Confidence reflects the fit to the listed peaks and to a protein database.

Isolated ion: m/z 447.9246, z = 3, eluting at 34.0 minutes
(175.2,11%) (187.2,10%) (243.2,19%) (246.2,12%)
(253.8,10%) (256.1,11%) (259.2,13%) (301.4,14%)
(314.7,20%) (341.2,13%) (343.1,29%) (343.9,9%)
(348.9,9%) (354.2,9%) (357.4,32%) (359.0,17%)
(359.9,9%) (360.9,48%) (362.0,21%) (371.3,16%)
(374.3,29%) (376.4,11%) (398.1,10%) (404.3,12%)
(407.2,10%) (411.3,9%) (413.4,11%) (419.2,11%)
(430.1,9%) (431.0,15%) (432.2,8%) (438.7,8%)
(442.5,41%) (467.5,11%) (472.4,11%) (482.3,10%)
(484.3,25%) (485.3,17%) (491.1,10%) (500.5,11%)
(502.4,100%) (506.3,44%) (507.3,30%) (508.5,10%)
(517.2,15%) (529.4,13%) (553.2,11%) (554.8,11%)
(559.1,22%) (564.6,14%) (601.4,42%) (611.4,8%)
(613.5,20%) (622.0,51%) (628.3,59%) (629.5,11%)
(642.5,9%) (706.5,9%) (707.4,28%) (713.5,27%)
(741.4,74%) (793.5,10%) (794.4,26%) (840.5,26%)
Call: VDREQLVQKAR
Confidence: 0.99
Other candidates: n/a
Precursor mass error: -0.4 ppm; Bond coverage: 8 of 10; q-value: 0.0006; Protein: 14-3-3 protein gamma (YWHAG, A0A6J0UKS1); Protein positions: 2-12; Protein's organism: Pogona vitticeps; Precursor neutral mass: 1340.752 Da
Peak identities:
* 175.2 = y1
* 246.2 = y2
* 374.3 = y3
* 502.4 = y4
* 601.4 = y5
* 301.4 = y5²⁺
* 564.6 = y9²⁺
* 622.0 = y10²⁺
* 628.3 = b5
* 314.7 = b5²⁺
* 741.4 = b6
* 840.5 = b7
* 354.2 = b3-NH3
* 482.3 = b4-H2O
* 187.2 = a2
* 371.3 = b3 or b6²⁺
* 629.5 = b5 iso1

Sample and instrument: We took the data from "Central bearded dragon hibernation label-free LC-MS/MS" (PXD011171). Organism of origin: Pogona vitticeps. Digestion: trypsin. The peptides were measured on Orbitrap Fusion Lumos. MS2 resolution: low (0.5 m/z tolerance).